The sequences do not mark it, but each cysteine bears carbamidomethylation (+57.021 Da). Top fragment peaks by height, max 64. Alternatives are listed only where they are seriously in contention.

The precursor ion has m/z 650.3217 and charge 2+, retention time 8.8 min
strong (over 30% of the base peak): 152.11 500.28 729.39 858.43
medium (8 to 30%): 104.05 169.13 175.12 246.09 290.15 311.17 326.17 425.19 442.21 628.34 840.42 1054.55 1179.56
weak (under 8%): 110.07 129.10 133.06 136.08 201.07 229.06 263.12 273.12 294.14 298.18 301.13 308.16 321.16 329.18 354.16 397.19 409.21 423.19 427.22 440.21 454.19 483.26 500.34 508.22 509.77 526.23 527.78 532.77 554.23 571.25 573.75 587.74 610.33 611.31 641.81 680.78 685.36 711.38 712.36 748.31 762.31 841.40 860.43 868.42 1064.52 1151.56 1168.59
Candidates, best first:
1. MNK(cr)ETQPIDR | 99%
Chemical formula: C54H90N16O19S | Precursor mass error: -0.0 ppm | Share of listed intensity explained: 66% | Taxon: Escherichia coli | Neutral mass: 1298.629 Da
Peak identities: 500.28 y4+ | 729.39 y6+ | 858.43 y7+ | 175.12 y1+ | 104.05 M immonium | 1054.55 y8+ | 442.21 b3+ | 628.34 y5+ | 311.17 internal NK(cr) | 425.19 b3-NH3+ | 326.17 internal K(cr)E | 290.15 y2+ | 246.09 b2+ | 840.42 y7-H2O+ | 483.26 y4-NH3+ | 298.18 internal K(cr)E-CO | 229.06 b2-NH3+ | 611.31 y5-NH3+ | 1168.59 y9+ | 308.16 internal K(cr)E-H2O | 440.21 b7-H2O++ | 409.21 internal K(cr)ET-H2O | 554.23 b4-NH3+ | 527.78 y8++ | 571.25 b4+ | 427.22 internal K(cr)ET | 841.40 y7-NH3+ | 610.33 y5-H2O+ | 1151.56 y9-NH3+ | 641.81 parent-NH3++ | 711.38 y6-H2O+ | 712.36 y6-NH3+

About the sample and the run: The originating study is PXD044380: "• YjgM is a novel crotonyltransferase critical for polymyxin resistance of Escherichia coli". Source organism: Escherichia coli. Sample details: material: whole-cell protein; genotype: wild type; extract: crotonyl-lysine peptide enrichment. The enzyme used for digestion was trypsin. MS/MS on Q Exactive, fragmentation by HCD.